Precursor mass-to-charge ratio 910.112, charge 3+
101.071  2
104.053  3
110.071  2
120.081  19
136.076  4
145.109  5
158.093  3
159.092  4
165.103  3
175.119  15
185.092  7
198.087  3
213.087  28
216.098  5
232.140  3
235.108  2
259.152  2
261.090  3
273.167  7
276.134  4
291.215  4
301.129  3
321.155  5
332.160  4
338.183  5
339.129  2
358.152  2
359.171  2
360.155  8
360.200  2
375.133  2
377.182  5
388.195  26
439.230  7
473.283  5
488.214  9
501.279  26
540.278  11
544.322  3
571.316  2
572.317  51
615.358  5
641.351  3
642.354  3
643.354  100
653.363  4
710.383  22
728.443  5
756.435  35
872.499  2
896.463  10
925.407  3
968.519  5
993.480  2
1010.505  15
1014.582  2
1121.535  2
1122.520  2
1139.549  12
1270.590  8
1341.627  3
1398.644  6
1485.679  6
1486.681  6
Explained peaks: 175.119: y1, 338.183: y2, 439.230: y3, 540.278: y4, 653.363: y5, 710.383: y6, 896.463: y7, 1010.505: y8, 1139.549: y9, 1270.590: y10, 1341.627: y11, 1398.644: y12, 1485.679: y13, 273.167: b1, 388.195: b2, 501.279: b3, 572.317: b4, 643.354: b5, 756.435: b6, 968.519: b8, 158.093: y1-17, 321.155: y2-17, 993.480: y8-17, 1121.535: y9-18, 1122.520: y9-17, 360.200: a2, 473.283: a3, 544.322: a4, 615.358: a5, 728.443: a6, 185.092: internal PD-28, 198.087: internal QS-18, 213.087: internal PD, 216.098: internal QS, 261.090: internal ME, 276.134: internal FQ, 301.129: internal NW, 358.152: internal NWG, 360.155: internal PDF, 375.133: internal MEN, 488.214: internal PDFQ, 101.071: imm. Q, 104.053: imm. M, 120.081: imm. F, 136.076: imm. Y, 159.092: imm. W, 145.109: cleaved tag, 1486.681: y13 isotope
Candidate: [iTRAQ4plex]-QDLAAIPDFQSGAMENWGLTTYR
How sure: 99%
Theoretical neutral mass: 2727.3085 Da | Explained intensity: 92% | Bond coverage: 20 of 22 | Measured neutral mass: 2727.314 Da

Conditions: The sample under study is from Mus musculus. Recorded for this sample: material: sperm; itraq mix: Cmtm4 knockout and wild type. Peptides were generated by digestion with trypsin. Instrument: Q Exactive.